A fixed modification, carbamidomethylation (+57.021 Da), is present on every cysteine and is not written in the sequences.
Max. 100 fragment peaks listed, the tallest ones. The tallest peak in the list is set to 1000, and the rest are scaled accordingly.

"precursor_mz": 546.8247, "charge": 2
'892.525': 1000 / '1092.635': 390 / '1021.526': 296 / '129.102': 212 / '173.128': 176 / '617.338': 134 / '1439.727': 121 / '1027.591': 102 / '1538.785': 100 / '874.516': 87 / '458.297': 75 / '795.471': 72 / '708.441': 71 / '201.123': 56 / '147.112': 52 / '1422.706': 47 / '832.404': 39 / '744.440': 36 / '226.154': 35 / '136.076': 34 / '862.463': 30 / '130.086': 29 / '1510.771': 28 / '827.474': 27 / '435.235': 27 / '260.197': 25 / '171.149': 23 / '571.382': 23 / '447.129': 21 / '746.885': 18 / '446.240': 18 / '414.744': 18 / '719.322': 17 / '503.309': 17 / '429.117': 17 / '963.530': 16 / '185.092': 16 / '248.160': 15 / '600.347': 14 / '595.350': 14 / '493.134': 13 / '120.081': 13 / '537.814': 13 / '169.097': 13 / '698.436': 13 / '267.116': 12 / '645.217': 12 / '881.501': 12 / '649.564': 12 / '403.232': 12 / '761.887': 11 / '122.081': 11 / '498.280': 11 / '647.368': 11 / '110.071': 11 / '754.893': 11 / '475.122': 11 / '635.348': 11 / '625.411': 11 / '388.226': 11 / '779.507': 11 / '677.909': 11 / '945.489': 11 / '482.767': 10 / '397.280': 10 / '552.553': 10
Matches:
- SLPSHLPLTK (confidence 0.99)
Modifications: none
Calculated monoisotopic mass: 1091.6339 Da
Precursor mass error: +0.9 ppm
Intensity explained: 65%
Bonds covered: 8 of 9
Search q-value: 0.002
Protein match: Cyclic AMP-responsive element-binding protein 3-like protein 4 (CREB3L4, Q8TEY5)
Species: Homo sapiens
Stretches of unproven order: P7-L8
Explained peaks:
147.112 y1
248.160 y2
458.297 y4
571.382 y5
708.441 y6
795.471 y7
892.525 y8
503.309 y9(2+)
201.123 b2
635.348 b6
129.102 y1-H2O
130.086 y1-NH3
874.516 y8-H2O
617.338 b6-H2O
827.474 b8-H2O
173.128 a2
537.814 precursor-H2O(2+)
1092.635 precursor
185.092 int. PS
435.235 int. LPSH
110.071 immonium H

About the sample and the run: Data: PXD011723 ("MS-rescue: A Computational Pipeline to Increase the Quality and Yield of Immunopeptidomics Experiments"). The sample material stems from Homo sapiens. The sample: strain: Jurkat; material: cells; health: T-cell acute lymphoblastic leukemia; treatment: lysis with Triton X-100; dose: 0.113% (w/v); detergent concentration: high relative to critical micelle concentration; extract: HLA class I immunoprecipitation (W6/32); fraction: pooled even fractions. Was there a digestion step? No, the peptides were measured without protease treatment. What were the spectra measured on? Orbitrap Fusion Lumos.